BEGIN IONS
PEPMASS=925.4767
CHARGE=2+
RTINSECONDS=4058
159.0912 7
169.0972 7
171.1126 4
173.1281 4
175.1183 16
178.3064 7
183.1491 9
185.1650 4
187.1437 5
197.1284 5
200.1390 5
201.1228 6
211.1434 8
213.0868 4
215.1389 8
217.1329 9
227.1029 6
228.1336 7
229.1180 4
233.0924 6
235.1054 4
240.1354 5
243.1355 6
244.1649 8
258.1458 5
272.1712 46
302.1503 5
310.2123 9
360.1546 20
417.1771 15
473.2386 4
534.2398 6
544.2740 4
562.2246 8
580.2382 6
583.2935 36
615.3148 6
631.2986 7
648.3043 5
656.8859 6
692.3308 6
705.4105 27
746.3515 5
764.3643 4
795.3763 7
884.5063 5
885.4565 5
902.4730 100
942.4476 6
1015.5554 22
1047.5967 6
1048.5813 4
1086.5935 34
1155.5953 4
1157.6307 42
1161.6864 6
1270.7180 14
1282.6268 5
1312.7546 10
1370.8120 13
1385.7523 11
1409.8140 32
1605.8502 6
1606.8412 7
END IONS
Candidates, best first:
* YGPFDLAAIPIGAYEPR (confidence 99%)
Calculated monoisotopic mass: 1848.9410 Da; Precursor error: -1.2 ppm; Share of listed intensity explained: 57%; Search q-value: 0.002; Precursor neutral mass: 1848.939 Da
Annotated peaks:
internal IG: 171.1126
y1: 175.1183
internal IP-CO: 183.1491
internal DL-CO: 201.1228
internal IP: 211.1434
internal EP: 227.1029
internal DL: 229.1180
internal AY: 235.1054
y2: 272.1712
internal GPF: 302.1503
internal PFD: 360.1546
internal GPFD: 417.1771
internal PFDL: 473.2386
internal PFDLA: 544.2740
b5-H2O: 562.2246
b5: 580.2382
internal PFDLAA: 615.3148
y6: 692.3308
b7-H2O: 746.3515
b7: 764.3643
y8-NH3: 885.4565
y8: 902.4730
y9: 1015.5554
y10: 1086.5935
y11: 1157.6307
y12: 1270.7180
y13: 1385.7523

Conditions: Recorded for this sample: organism: Meandrina meandrites; material: coral nubbin (tissue with skeleton). Protease: trypsin. The peptides were measured on Orbitrap Fusion Lumos.